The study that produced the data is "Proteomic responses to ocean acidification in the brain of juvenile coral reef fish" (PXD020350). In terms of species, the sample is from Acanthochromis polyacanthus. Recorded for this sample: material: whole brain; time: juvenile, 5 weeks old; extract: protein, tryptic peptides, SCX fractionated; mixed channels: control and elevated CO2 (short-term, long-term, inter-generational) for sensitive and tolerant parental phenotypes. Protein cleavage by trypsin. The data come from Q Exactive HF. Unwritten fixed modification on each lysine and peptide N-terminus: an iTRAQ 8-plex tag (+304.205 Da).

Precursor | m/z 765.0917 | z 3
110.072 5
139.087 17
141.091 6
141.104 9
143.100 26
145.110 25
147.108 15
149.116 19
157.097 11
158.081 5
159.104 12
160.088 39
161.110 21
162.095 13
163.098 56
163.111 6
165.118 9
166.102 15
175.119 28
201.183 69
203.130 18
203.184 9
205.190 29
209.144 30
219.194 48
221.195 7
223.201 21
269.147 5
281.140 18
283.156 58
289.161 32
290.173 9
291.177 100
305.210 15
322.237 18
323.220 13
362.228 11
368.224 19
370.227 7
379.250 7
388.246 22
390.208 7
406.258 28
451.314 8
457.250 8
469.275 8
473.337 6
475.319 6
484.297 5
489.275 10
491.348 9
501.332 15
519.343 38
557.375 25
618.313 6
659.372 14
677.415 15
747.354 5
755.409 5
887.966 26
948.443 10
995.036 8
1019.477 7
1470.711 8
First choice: TLPPEKANSEEVQSR
ID confidence: 99%
Elemental formula: C84[13C]14H165N27[15N]2O33 | Calculated monoisotopic mass: 2292.2535 Da | Mass error: -0.1 ppm | Explained intensity: 17% | Backbone bonds with an ion: 9 of 14 | Taxon: Acanthochromis polyacanthus | Precursor neutral mass: 2292.253 Da | Order not fixed by the main ion series: P3-K6, N8-S9, Q13-S14
Peaks accounted for:
175.119 → y_1
305.210 → whole tag
390.208 → y_3
406.258 → b_1
489.275 → y_4
491.348 → a_2
501.332 → b_2-H2O
519.343 → b_2
618.313 → y_5
747.354 → y_6
887.966 → y_13++
948.443 → y_8
1019.477 → y_9